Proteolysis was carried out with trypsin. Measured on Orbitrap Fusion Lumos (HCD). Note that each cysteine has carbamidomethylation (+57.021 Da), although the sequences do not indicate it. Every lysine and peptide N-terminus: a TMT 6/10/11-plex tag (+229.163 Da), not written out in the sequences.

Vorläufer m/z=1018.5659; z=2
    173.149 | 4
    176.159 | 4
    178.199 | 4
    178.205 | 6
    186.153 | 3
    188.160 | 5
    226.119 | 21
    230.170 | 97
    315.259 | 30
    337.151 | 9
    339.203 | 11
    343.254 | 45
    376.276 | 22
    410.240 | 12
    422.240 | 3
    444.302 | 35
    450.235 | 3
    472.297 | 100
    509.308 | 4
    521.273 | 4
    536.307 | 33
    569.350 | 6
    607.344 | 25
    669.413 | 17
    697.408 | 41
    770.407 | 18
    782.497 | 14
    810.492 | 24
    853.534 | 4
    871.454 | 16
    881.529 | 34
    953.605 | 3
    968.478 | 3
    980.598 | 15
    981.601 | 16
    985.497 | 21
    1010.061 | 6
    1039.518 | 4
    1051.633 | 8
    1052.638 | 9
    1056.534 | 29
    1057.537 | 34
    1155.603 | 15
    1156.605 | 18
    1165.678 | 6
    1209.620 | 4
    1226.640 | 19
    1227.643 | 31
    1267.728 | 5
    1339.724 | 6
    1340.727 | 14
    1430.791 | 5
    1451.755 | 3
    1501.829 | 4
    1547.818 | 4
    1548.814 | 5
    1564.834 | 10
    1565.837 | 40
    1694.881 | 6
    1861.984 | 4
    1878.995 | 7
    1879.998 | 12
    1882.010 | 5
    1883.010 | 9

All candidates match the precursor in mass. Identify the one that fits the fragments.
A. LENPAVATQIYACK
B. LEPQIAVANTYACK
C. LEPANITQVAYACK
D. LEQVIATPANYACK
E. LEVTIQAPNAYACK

Answer: B

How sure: 99%
Fragment annotation: y1 +K (376.28), y2 +C (536.31), y3 +A (607.34), y4 +Y (770.41), y5 +T (871.45), y6 +N (985.50), y7 +A (1056.53), y8 +V (1155.60), y9 +A (1226.64), y10 +I (1339.72), y12 +PQ (1564.83), b1 +L (343.25), b2 +E (472.30), b3 +P (569.35), b4 +Q (697.41), b5 +I (810.49), b6 +A (881.53), b7 +V (980.60), b8 +A (1051.63), b9 +N (1165.68), y6-NH3 (968.48), y9-NH3 (1209.62), y12-NH3 (1547.82), a1 (315.26), a2 (444.30), a4 (669.41), a5 (782.50), a6 (853.53), parent-NH3^2 (1010.06), internal-PQ (226.12), internal-PQI (339.20), internal-PQIA (410.24), internal-PQIAV (509.31), intact tag (230.17), b7+i (981.60), b8+i (1052.64), y7+i (1057.54), y8+i (1156.61), y12-NH3+i (1548.81)